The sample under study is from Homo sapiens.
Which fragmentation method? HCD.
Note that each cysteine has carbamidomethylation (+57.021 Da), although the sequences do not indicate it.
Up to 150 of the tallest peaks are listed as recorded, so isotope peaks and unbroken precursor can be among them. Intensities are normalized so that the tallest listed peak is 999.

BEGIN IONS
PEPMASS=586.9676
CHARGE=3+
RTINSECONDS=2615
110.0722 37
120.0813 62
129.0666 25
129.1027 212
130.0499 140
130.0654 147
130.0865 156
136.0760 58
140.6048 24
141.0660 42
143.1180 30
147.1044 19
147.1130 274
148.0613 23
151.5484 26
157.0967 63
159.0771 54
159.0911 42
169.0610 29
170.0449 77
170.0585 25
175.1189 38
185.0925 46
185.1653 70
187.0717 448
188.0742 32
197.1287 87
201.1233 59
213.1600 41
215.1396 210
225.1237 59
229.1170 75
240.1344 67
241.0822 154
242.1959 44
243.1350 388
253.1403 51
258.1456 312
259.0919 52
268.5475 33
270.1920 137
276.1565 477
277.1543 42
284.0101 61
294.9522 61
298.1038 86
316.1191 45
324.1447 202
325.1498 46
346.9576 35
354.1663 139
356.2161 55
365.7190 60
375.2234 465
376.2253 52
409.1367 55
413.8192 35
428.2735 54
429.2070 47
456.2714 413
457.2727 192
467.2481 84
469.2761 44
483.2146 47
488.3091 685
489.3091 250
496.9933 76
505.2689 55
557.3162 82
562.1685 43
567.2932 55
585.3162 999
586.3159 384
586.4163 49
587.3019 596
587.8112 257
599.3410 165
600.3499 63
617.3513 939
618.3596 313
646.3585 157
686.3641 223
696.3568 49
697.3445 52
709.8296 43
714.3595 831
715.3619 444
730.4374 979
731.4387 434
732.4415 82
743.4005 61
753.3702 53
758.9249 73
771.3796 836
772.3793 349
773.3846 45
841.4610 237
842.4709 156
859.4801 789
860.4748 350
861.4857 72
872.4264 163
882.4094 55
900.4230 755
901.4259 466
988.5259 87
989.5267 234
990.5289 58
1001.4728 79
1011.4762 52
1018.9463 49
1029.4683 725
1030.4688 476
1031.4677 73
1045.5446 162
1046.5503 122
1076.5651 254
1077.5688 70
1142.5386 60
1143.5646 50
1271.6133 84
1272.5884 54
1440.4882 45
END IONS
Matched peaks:
y1 147.1130
y2 276.1565
y3 375.2234
y4 488.3091
y5 617.3513
y6 730.4374
y6^2+ 365.7190
y7 859.4801
y8 988.5259
y9 1045.5446
b2 270.1920
b3 456.2714
b4 585.3162
b5 714.3595
b6 771.3796
b7 900.4230
b8 1029.4683
y1-H2O 129.1027
y1-NH3 130.0865
y2-H2O 258.1456
y5-H2O 599.3410
y7-H2O 841.4610
b6-H2O 753.3702
b7-H2O 882.4094
a2 242.1959
a3 428.2735
a5 686.3641
a7 872.4264
a8 1001.4728
internal EG-CO 159.0771
internal EG-H2O 169.0610
internal LV-CO 185.1653
internal EG 187.0717
internal VE-CO 201.1233
internal LV 213.1600
internal EL-CO 215.1396
internal EL-H2O 225.1237
internal VE 229.1170
internal EE-H2O 241.0822
internal EL 243.1350
internal EE 259.0919
internal LEL 356.2161
W immonium 159.0911
internal EG isotope 188.0742
y3 isotope 376.2253
b3 isotope 457.2727
y4 isotope 489.3091
b4 isotope 586.3159
y5-H2O isotope 600.3499
y5 isotope 618.3596
b5 isotope 715.3619
y6 isotope 731.4387
y6 2nd isotope 732.4415
b6 isotope 772.3793
b6 2nd isotope 773.3846
y7-H2O isotope 842.4709
b7 isotope 901.4259
b8 isotope 1030.4688
b8 2nd isotope 1031.4677
y9 isotope 1046.5503
Peptide: RLWEEGEELELVEK 99%
PTMs: none
Chemical formula: C78H123N19O27
Calculated mass: 1757.8836 Da
Error: -1.5 ppm
Measured neutral mass: 1757.881 Da
Stretches of unproven order: R1-L2